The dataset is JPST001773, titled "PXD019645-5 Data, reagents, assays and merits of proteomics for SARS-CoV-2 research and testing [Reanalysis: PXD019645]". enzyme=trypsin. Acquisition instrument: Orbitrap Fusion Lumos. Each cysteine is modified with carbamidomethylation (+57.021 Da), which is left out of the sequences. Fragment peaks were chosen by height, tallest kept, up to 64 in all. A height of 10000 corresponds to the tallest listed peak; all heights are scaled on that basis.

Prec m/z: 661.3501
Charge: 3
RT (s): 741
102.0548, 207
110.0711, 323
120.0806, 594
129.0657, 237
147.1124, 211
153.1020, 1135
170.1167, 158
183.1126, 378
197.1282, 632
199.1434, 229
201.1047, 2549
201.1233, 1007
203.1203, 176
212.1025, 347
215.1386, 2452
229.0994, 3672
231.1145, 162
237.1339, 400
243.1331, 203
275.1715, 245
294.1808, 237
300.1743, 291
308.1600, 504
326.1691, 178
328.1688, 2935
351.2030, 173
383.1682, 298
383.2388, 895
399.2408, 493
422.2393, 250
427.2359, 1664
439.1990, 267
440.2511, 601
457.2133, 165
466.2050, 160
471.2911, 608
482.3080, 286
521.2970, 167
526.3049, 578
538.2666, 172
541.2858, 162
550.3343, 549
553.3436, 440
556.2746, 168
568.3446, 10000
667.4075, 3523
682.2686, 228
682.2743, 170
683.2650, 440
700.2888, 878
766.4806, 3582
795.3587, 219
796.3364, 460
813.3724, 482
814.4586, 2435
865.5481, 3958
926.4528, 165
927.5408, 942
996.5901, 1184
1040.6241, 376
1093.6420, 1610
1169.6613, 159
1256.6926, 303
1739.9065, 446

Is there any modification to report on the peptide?
No, nothing to report.

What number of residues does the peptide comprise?
Residues: 18.

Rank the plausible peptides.
EIPNGNTSELIFNAVHVK
Confidence: near certain

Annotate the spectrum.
{"a1": 102.0548, "H immonium": 110.0711, "F immonium": 120.0806, "y1": 147.1124, "a2": 215.1386, "b2": 243.1331, "y3": 383.2388, "y4": 482.3080, "y5": 553.3436, "b8-H2O": 795.3587, "b8": 813.3724, "y7": 814.4586, "y8": 927.5408, "y9": 1040.6241, "y10": 1169.6613, "y11": 1256.6926, "y16": 1739.9065}

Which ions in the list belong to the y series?
y1, y3, y4, y5, y7, y8, y9, y10, y11 and y16.